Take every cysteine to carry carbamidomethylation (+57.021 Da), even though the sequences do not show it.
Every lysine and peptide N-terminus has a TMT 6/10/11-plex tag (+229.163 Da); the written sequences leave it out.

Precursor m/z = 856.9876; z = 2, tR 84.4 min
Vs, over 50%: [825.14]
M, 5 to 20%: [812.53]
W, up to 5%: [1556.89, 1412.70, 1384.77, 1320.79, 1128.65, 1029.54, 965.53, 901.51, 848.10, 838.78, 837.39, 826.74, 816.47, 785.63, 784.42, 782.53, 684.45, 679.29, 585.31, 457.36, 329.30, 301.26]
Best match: VQQVQPAM(ox)QAVIR, probability 90%
Molecular formula: C71[13C]4H130N21[15N]O21S; Share of listed intensity explained: 16%; From protein: Protein Niban 2 (NIBAN2, Q96TA1); Position in protein: 294-306; Observed mass: 1711.961 Da; Order not shown by the fragments: P6-R13
Annotated peaks:
901.51  y8
1029.54  y9
329.30  b1
457.36  b2
585.31  b3
684.45  b4
812.53  b5
301.26  a1
848.10  parent-H2O^2+

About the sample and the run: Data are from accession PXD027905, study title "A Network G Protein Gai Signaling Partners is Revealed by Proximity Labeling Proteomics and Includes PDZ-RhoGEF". The sample was taken from Homo sapiens. The study used BioID2 proximity labeling in intact cells to find proteins that selectively interact with the GTP-bound (active) form of Gαi1. Biotinylated proteins from cells expressing BioID2-tagged Gαi1 constructs, including a constitutively active mutant, were compared by TMT 10-plex quantitative proteomics. All conditions are multiplexed in one pooled, fractionated sample. Protein digestion was performed with trypsin. Setup: Orbitrap Fusion, CID. The fragment scans are low resolution (about ±0.5 m/z).